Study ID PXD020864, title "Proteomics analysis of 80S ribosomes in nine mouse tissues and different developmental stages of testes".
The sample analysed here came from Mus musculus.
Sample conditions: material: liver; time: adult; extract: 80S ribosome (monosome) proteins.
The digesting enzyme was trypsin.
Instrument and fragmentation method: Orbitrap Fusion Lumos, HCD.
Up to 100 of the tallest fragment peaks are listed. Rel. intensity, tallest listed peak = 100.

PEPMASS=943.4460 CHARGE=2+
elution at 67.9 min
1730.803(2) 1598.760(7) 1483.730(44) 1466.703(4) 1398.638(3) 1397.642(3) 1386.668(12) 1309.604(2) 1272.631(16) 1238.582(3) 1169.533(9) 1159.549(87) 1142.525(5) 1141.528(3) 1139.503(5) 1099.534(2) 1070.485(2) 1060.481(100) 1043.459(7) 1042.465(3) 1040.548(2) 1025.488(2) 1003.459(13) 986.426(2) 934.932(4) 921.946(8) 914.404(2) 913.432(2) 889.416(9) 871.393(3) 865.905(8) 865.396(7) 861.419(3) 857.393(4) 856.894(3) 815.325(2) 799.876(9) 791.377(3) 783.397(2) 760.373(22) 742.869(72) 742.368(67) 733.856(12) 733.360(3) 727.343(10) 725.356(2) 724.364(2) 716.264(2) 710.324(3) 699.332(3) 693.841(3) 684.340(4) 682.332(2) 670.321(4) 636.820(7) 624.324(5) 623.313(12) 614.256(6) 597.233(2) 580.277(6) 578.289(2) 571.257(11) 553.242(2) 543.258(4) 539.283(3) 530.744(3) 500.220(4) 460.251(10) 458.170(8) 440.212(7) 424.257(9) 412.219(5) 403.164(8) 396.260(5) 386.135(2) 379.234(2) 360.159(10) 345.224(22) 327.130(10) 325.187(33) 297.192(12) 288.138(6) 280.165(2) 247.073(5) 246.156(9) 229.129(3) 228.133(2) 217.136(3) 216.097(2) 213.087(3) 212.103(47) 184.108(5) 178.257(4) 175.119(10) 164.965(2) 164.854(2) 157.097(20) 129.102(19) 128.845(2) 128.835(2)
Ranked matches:
#1 [+43.0058]-IMDPNIVGNEHYDVAR, 0.80
Neutral mass: 1884.877 Da
Ions assigned: a1 129.102, b1 157.097, y1 175.119, int(PN-CO) 184.108, int(PN) 212.103, int(DP) 213.087, int(NI) 228.133, y2-NH3 229.129, y2 246.156, int(MD) 247.073, b2 288.138, int(PNI) 325.187, int(DPN) 327.130, y3 345.224, b3 403.164, int(PNIV) 424.257, int(DPNI) 440.212, int(MDPN) 458.170, y4 460.251, b4 500.220, y9++ 530.744, y10++ 580.277, b5-NH3 597.233, b5 614.256, y5 623.313, y11++ 636.820, y12++ 693.841, b6-NH3 710.324, b6 727.343, y13-H2O++ 733.360, y13-NH3++ 733.856, y13++ 742.368, y13++ iso1 742.869, y6 760.373, y14++ 799.876, y15-NH3++ 856.894, y15-NH3++ iso1 857.393, y15++ 865.396, y15++ iso1 865.905, y7 889.416, parent-NH3++ 934.932, y8-NH3 986.426, y8 1003.459, y9-H2O 1042.465, y9-NH3 1043.459, y9 1060.481, y10-H2O 1141.528, y10-NH3 1142.525, y10 1159.549, y11 1272.631, y12 1386.668, y13-NH3 1466.703, y13 1483.730, y14 1598.760